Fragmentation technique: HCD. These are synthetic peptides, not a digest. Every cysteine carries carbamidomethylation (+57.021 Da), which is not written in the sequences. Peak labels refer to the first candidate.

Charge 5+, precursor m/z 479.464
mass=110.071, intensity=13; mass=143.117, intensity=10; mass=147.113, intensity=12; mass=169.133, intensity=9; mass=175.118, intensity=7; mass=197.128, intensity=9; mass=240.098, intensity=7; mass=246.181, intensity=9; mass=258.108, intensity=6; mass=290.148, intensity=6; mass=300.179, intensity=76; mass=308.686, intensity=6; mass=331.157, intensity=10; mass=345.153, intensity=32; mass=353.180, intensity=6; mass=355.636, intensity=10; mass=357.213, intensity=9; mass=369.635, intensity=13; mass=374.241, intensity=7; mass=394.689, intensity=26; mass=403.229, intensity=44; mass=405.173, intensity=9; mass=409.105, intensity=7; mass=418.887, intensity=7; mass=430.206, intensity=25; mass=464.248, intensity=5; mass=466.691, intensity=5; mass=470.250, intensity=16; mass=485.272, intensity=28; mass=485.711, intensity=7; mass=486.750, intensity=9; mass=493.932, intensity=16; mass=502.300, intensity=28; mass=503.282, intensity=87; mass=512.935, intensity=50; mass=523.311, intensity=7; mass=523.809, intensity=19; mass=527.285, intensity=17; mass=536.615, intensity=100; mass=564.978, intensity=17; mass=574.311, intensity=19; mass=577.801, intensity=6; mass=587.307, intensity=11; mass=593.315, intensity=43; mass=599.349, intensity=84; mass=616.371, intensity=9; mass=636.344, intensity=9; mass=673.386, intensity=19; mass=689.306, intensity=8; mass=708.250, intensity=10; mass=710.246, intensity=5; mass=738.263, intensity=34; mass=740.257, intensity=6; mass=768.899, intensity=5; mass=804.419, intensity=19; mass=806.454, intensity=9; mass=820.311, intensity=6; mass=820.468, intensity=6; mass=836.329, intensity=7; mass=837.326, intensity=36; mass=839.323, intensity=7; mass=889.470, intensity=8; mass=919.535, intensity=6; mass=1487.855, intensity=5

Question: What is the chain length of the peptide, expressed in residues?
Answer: The peptide has 23 residues.

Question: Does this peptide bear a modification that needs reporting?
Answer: No.

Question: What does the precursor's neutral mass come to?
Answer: Taking the proton mass 1.00728 off the m/z and then multiplying by 5 gives 2392.284 Da.

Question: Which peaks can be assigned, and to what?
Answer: 147.113 = y1 | 246.181 = y2 | 374.241 = y3 | 503.282 = y4 | 616.371 = y5 | 308.686 = y5++ | 673.386 = y6 | 689.306 = b6 | 345.153 = b6++ | 394.689 = b7++ | 430.206 = b8++ | 486.750 = b9++ | 636.344 = b12++ | 470.250 = b13+++ | 493.932 = b14+++ | 768.899 = b15++ | 512.935 = b15+++ | 804.419 = b16++ | 536.615 = b16+++ | 574.311 = b17+++ | 889.470 = b18++ | 593.315 = b18+++ | 357.213 = y3-NH3 | 485.272 = y4-H2O | 300.179 = y5-NH3++ | 577.801 = b11-H2O++ | 240.098 = int EQ-H2O | 258.108 = int EQ | 110.071 = imm. H

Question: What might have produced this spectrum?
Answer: HEDLGHVALSLVHAGALGIEQVK
Probability: 0.99

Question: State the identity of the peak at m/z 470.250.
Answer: Peak m/z 470.250 -> b13+++: the first 13 residues (HEDLGHVALSLVH), charge 3+.

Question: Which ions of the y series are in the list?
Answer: y1, y2, y3, y4, y5 and y6.

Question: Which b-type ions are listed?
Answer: b6, b7, b8, b9, b12, b13, b14, b15, b16, b17 and b18.

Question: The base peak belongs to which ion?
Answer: The signal at m/z 536.615 is annotated b16+++: the first 16 residues (HEDLGHVALSLVHAGA), charge 3+.